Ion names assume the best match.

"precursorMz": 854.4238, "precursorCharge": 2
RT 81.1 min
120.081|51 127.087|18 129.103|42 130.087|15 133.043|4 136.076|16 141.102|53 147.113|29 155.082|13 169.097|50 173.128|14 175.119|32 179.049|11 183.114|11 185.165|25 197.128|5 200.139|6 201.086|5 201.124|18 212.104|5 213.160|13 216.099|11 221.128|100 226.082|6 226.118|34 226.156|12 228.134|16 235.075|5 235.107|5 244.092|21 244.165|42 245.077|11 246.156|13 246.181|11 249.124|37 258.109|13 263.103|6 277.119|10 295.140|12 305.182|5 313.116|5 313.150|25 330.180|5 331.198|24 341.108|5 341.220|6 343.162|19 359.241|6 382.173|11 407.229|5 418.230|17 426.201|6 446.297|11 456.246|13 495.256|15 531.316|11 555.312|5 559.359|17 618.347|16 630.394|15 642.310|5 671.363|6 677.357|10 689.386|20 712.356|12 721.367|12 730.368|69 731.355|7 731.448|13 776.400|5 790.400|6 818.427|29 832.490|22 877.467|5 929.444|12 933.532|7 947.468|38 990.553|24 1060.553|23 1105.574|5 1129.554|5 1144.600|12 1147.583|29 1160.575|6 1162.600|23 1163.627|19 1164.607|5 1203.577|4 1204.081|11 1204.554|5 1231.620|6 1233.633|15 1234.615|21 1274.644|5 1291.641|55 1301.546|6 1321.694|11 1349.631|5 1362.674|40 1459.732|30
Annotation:
y1	147.11
y2	244.17
y3	331.20
y4	418.23
y5	531.32
y6	618.35
y7	689.39
y8	818.43
y9	947.47
y10	1060.55
y11	1147.58
y12	1234.62
y13	1291.64
y14	1362.67
y15	1459.73
y15^2	730.37
b2	249.12
y1-H2O	129.10
y1-NH3	130.09
y2-H2O	226.16
y15-H2O^2	721.37
a2	221.13
internal-PA-CO	141.10
internal-PA	169.10
internal-SL-CO	173.13
internal-SL-H2O	183.11
internal-EA	201.09
internal-SL	201.12
internal-AGS	216.10
internal-PAG	226.12
internal-PAGS	313.15
immonium F	120.08
Candidate: TFPAGSSLEEASLSSPK (99%)
Mods: none; Elemental formula: C74H118N18O28; Monoisotopic mass: 1706.8363 Da; Precursor error: -1.9 ppm; Intensity explained: 58%; Cleavages seen: 15 of 16; Protein match: HEAT repeat-containing protein 6 (Heatr6, Q6P1G0); Taxon: Mus musculus

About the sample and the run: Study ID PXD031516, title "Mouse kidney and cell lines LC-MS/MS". The analysed material came from Mus musculus. Sample conditions: genotype: wild type. The peptides result from digestion with trypsin. Precursor fragmentation: HCD.